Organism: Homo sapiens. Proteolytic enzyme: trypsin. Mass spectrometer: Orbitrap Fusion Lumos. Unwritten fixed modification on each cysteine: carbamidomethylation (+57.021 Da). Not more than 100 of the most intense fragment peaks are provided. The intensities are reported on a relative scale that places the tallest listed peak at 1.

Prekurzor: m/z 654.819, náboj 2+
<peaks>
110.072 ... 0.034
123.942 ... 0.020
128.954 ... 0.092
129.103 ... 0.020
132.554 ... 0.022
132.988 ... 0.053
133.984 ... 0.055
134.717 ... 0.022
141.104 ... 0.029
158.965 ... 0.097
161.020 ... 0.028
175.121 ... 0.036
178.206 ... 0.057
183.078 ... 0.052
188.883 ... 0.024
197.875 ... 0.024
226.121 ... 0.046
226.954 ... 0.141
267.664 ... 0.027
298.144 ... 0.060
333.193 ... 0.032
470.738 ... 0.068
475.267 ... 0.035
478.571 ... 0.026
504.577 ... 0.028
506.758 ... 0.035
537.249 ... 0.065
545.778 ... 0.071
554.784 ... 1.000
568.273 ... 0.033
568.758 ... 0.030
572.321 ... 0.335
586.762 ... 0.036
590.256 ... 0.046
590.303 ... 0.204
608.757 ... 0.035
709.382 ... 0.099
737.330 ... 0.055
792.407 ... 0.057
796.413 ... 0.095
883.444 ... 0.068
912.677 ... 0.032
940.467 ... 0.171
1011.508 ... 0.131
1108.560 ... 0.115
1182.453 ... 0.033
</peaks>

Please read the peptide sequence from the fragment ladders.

For the precursor at m/z 654.819 in charge state 2+, the neutral mass is 1307.623 Da.

y ions read from the C-terminal end; the starting point is water plus a proton (19.018):
y1 175.121: +156.103 = R
y3 333.193: +158.072 = a gap consistent with A + S, or G + T
y5 475.267: +142.074 = maybe A + A
y6 572.321: +97.054 = P
y7 709.382: +137.061 = H
y8 796.413: +87.031 = S
y9 883.444: +87.031 = S
y10 940.467: +57.023 = G
y11 1011.508: +71.041 = A
y12 1108.560: +97.052 = P
Interval from the last y ion to the full peptide (MH+): 200.07 = a gap consistent with A + E

The b ions, taken from the N-terminus, build up from a proton (1.007):
b? 298.144: +297.137 = residues not identified by this step
b? 737.330: +439.186 = residues not identified by this step

From these steps alone: [200.07]PAGSSHP[142.074][158.072]R.

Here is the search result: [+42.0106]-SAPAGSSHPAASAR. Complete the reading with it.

[+42.0106]-SA accounts for the 200.07 gap (calc. 200.080).
AA accounts for the 142.074 gap (calc. 142.074).
SA accounts for the 158.072 gap (calc. 158.069).
Its calculated mass is 1307.622 Da, and the precursor gives 1307.623.

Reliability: almost certain, 99%
Peak assignments: 110.072 [Imm-H], 175.121 [y1], 183.078 [b2-H2O], 226.121 [internal-PAG], 298.144 [b3], 333.193 [y3], 470.738 [y10++], 475.267 [y5], 537.249 [internal-PAGSSH], 545.778 [y12-H2O++], 554.784 [y12++], 572.321 [y6], 590.303 [y13++], 709.382 [y7], 737.330 [b8], 796.413 [y8], 883.444 [y9], 940.467 [y10], 1011.508 [y11], 1108.560 [y12]